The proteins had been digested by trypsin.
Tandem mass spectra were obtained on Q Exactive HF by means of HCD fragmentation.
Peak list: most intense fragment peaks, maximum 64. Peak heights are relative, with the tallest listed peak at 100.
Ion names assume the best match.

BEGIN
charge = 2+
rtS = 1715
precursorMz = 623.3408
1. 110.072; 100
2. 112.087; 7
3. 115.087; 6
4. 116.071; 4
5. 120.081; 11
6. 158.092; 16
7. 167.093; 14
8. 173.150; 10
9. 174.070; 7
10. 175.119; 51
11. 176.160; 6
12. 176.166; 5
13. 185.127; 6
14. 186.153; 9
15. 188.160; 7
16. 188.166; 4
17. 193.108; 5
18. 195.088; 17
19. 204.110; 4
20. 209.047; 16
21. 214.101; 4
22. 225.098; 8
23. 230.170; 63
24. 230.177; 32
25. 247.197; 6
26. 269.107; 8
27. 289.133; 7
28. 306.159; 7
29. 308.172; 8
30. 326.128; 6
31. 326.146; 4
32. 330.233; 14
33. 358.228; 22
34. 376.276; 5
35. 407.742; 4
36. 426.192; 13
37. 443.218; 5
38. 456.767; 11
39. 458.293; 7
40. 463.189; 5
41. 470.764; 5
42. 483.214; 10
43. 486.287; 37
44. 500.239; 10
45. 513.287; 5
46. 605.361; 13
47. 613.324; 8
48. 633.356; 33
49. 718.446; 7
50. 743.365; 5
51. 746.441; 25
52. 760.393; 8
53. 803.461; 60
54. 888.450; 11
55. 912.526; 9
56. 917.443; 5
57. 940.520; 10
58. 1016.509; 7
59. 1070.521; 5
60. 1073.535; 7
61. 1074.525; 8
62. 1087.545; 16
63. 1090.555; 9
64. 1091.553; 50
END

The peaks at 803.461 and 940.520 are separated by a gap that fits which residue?
The residue mass of histidine (H) is 137.059, which matches the gap of 137.059.

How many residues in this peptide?
8 amino acid residues.

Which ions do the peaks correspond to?
110.072 immonium H | 112.087 immonium R-NH3 | 120.081 immonium F | 158.092 y1-NH3 | 167.093 int. GH-CO | 175.119 y1 | 195.088 int. GH | 230.170 whole tag | 269.107 int. HM | 289.133 y2-NH3 | 306.159 y2 | 308.172 int. LGH | 326.128 int. GHM | 330.233 a1 | 358.228 b1 | 426.192 y3-NH3 | 443.218 y3 | 458.293 a2 | 470.764 b6 2+ | 483.214 y4-NH3 | 486.287 b2 | 500.239 y4 | 605.361 a3 | 613.324 y5 | 633.356 b3 | 718.446 a4 | 743.365 y6-NH3 | 746.441 b4 | 760.393 y6 | 803.461 b5 | 888.450 y7 | 912.526 a6 | 940.520 b6

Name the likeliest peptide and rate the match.
- (+229.16)-QQFLGHMR, very high, 99%